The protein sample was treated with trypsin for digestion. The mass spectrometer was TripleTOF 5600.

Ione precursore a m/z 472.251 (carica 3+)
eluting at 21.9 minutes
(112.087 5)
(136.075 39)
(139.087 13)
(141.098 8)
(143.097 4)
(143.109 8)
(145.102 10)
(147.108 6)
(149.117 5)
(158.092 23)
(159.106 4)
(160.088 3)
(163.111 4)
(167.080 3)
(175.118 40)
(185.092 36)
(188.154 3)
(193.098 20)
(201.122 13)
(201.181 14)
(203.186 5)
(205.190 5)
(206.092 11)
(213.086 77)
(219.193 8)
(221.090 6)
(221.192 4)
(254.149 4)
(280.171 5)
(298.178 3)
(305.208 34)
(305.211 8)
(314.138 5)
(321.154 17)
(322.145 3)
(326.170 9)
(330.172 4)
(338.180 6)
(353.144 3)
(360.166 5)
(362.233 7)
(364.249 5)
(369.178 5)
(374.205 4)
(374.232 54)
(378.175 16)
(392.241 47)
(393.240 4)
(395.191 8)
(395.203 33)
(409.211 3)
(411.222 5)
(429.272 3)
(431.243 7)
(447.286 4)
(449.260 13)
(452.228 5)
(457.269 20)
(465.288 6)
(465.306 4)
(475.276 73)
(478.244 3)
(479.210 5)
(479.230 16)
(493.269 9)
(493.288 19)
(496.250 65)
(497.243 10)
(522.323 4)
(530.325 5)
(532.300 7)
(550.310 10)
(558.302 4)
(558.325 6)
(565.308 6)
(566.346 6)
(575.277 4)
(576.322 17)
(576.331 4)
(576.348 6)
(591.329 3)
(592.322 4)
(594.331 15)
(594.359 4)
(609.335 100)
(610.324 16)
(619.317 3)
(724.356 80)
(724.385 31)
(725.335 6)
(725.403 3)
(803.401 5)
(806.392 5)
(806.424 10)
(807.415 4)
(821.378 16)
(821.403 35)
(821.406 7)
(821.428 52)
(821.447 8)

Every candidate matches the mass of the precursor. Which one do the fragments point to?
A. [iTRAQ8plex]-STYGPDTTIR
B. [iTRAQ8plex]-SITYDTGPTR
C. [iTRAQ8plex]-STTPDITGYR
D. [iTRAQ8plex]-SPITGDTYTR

Select C ([iTRAQ8plex]-STTPDITGYR). A count of matched b and y ions gives 3 for A, 2 for B, 11 for C and 2 for D.

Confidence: 99%
Peak annotations: immonium R-NH3 112.087 | immonium Y 136.075 | y1-NH3 158.092 | y1 175.118 | internal PD-CO 185.092 | internal GY-CO 193.098 | internal PD 213.086 | internal GY 221.090 | tag ion 305.211 | y2-NH3 321.154 | internal PDI 326.170 | y2 338.180 | a1 364.249 | y3-NH3 378.175 | b1 392.241 | y3 395.203 | a2 465.288 | b2-H2O 475.276 | y4-H2O 478.244 | y4-NH3 479.230 | b2 493.288 | y4 496.250 | a3 566.346 | b3-H2O 576.331 | y5-H2O 591.329 | b3 594.331 | y5 609.335 | y6 724.356 | y7-H2O 803.401 | b5 806.424 | y7 821.406